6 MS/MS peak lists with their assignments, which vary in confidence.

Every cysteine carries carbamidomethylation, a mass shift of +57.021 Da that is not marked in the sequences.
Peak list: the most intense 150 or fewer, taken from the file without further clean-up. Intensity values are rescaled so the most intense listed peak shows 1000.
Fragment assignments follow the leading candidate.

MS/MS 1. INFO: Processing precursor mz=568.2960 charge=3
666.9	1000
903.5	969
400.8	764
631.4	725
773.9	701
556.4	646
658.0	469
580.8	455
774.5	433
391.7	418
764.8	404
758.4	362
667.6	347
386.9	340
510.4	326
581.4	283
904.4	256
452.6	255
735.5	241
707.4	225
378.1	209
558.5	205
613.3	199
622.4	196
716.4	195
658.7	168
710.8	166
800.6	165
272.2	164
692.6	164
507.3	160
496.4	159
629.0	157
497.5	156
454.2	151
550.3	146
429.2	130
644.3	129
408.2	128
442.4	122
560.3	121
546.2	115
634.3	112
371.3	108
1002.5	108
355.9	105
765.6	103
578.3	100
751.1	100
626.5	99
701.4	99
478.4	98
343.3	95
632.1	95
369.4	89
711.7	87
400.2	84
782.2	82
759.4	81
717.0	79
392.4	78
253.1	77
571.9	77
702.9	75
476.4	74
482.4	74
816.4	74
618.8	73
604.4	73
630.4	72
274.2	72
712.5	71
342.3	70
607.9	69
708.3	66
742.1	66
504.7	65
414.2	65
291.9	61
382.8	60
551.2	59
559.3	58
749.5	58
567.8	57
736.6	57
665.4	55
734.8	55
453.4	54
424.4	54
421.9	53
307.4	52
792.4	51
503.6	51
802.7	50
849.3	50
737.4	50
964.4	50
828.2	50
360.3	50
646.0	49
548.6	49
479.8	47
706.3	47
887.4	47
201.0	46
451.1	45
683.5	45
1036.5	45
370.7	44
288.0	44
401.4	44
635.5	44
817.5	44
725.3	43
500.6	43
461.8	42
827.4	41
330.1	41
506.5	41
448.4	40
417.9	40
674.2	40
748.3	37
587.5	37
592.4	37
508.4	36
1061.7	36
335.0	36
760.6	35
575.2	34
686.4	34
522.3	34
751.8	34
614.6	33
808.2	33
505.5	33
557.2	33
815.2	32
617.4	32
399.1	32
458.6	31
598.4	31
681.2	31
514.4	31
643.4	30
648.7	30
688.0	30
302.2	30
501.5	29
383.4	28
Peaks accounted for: 634.3 -> y6+, 903.5 -> y9+, 452.6 -> y9++, 580.8 -> y11++, 631.4 -> y12++, 666.9 -> y13++, 716.4 -> y14++, 773.9 -> y15++, 272.2 -> b3+, 371.3 -> b4+, 442.4 -> b5+, 644.3 -> b7+, 800.6 -> b8+, 400.8 -> b8++, 613.3 -> b13++, 560.3 -> y5-NH3+, 391.7 -> b8-H2O++, 904.4 -> y9+ 13C
Leading candidate: GVDVATTRPGDGVSFPK
P(correct): 95%
Alternative assignments: none close

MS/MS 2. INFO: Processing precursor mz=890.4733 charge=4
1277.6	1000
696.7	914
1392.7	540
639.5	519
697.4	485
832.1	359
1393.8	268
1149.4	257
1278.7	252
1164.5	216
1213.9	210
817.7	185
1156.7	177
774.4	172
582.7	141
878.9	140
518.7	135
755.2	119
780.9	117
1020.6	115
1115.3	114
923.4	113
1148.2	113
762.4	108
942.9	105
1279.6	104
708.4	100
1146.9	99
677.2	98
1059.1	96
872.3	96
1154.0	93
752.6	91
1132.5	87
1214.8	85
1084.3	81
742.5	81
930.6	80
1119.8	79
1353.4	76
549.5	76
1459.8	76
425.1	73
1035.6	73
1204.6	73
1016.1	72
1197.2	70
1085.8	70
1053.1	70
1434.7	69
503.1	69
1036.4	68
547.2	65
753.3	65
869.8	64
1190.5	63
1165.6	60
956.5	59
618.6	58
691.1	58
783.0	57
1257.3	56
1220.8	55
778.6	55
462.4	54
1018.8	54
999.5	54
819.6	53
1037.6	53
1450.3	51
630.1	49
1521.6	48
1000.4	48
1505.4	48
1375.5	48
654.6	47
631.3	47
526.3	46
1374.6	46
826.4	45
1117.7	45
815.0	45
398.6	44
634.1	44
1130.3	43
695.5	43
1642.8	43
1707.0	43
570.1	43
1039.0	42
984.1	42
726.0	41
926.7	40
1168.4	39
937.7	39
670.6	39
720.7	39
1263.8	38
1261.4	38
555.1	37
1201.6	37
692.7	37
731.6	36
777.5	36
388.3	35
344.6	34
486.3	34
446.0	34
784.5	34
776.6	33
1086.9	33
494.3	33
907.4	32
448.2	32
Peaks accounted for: nothing assigned
Leading candidate: no peptide assigned

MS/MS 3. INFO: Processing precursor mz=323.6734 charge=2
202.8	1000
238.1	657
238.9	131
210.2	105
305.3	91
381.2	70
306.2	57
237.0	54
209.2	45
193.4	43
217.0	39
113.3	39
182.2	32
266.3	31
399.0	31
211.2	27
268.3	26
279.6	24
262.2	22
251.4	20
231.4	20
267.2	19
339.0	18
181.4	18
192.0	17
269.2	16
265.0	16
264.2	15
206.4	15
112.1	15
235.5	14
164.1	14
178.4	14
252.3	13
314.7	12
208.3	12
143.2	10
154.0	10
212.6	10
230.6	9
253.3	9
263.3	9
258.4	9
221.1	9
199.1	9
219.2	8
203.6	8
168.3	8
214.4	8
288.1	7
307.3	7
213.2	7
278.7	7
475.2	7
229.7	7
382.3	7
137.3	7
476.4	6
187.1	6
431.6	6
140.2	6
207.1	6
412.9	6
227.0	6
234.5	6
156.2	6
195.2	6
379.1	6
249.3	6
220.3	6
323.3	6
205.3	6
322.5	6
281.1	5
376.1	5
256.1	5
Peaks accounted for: nothing assigned
Leading candidate: none found

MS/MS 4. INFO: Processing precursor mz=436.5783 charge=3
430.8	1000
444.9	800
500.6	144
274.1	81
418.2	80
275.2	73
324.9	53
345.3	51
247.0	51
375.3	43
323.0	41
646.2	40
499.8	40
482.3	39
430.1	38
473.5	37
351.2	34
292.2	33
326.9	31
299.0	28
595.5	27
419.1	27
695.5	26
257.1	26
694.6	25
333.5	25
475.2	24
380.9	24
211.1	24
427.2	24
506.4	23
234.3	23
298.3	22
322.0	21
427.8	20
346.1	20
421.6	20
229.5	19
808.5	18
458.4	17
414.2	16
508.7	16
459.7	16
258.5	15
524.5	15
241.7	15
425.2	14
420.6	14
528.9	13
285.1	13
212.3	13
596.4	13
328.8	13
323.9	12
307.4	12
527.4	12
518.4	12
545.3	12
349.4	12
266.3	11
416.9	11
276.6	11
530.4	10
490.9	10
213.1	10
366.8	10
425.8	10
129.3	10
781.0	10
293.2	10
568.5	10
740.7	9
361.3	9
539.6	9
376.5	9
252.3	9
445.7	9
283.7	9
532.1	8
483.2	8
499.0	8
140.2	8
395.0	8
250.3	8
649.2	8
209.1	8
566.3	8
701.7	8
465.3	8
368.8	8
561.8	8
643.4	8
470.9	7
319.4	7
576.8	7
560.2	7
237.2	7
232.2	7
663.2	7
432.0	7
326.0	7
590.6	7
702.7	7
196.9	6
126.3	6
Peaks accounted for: 345.3 -> y3+, 595.5 -> y5+, 298.3 -> y5++, 694.6 -> y6+, 444.9 -> y8++, 292.2 -> b2+, 500.6 -> y9-NH3++, 274.1 -> b2-H2O+, 695.5 -> b6-H2O+, 430.8 -> precursor-H2O+++, 596.4 -> y5+ 13C
Leading candidate: QYQPPVIHLGR
P(correct): 85%
Alternative assignments: none close

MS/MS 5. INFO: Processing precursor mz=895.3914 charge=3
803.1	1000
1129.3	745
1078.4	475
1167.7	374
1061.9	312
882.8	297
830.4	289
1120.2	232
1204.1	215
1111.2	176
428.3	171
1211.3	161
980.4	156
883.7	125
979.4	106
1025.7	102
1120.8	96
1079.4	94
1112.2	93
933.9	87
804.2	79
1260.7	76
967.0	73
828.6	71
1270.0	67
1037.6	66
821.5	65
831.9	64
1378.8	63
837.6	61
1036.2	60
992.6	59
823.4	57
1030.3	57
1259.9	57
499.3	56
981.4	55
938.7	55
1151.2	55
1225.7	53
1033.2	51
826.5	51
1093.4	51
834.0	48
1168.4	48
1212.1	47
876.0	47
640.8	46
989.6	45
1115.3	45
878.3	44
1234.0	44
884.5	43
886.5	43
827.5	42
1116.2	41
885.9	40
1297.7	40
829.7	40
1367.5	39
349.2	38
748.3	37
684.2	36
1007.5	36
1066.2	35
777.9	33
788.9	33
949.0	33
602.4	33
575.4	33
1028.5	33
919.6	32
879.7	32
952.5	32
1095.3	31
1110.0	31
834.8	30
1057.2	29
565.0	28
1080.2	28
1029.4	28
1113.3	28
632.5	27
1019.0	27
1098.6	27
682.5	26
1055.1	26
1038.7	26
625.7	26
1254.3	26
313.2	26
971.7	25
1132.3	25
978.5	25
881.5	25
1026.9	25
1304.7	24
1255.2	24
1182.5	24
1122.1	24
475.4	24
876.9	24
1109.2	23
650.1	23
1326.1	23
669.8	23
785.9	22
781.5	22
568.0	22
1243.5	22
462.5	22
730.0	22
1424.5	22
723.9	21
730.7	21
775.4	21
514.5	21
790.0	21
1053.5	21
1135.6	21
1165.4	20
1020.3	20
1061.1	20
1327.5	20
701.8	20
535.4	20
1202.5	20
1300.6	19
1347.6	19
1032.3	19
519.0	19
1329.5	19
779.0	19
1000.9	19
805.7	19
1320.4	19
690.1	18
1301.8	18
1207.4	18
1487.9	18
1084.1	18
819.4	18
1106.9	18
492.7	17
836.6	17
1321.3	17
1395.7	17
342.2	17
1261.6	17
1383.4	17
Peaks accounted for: nothing assigned
Leading candidate: no reliable match

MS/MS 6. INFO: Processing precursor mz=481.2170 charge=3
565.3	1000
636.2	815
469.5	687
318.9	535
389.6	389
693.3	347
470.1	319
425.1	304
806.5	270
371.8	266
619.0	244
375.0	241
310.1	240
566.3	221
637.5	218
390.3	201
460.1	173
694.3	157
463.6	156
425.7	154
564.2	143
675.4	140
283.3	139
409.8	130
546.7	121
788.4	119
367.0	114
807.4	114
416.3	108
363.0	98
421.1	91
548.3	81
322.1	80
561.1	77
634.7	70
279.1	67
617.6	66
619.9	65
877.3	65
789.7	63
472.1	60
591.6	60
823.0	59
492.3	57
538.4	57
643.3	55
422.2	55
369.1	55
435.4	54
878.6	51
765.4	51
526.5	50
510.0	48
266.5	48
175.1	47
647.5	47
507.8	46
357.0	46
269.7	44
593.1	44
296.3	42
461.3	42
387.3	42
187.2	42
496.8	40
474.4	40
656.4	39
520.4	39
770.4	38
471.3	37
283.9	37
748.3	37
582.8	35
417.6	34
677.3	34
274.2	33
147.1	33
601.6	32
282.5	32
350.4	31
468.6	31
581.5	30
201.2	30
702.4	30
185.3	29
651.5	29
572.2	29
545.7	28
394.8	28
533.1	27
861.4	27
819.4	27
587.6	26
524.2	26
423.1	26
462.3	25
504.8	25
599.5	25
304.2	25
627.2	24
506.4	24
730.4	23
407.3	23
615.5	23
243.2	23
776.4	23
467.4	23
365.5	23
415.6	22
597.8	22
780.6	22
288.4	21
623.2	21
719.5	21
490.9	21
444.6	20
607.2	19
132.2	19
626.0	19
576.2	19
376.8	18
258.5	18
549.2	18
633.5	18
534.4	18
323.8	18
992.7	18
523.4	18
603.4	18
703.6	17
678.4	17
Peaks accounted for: nothing assigned
Leading candidate: none found

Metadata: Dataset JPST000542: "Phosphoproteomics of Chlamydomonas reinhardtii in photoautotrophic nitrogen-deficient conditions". Protease: trypsin. Run on LTQ Orbitrap. Expect fragment mass errors of up to 0.5 m/z.